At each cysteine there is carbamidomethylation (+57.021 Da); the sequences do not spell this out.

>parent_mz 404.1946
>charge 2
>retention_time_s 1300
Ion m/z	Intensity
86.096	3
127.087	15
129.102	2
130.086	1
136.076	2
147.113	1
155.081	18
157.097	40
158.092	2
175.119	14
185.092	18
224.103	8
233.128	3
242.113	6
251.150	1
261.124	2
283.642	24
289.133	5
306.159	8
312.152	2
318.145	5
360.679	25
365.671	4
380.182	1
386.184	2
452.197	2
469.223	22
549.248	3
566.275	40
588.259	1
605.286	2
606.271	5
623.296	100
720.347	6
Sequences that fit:
1. SPGPYMR - 99%
Bond coverage: 6 of 6
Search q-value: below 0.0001
Source protein: Biosynthetic peptidoglycan transglycosylase (mtgA, A0AAD1BK88)
Taxon: Prevotella intermedia
Stretches of unproven order: none
Interpreted peaks:
127.087,internal PG-CO
136.076,immonium Y
155.081,internal PG
157.097,a2
158.092,y1-NH3
175.119,y1
185.092,b2
224.103,b3-H2O
233.128,internal PY-CO
242.113,b3
261.124,internal PY
283.642,y4++
289.133,y2-NH3
306.159,y2
312.152,y5++
318.145,internal GPY
360.679,y6++
452.197,y3-NH3
469.223,y3
549.248,y4-NH3
566.275,y4
606.271,y5-NH3
623.296,y5
720.347,y6

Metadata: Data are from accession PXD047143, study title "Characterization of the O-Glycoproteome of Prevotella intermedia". The sample originates from Prevotella intermedia ATCC 25611 = DSM 20706. The sample was digested using trypsin. Analysis was carried out on Orbitrap Fusion Lumos.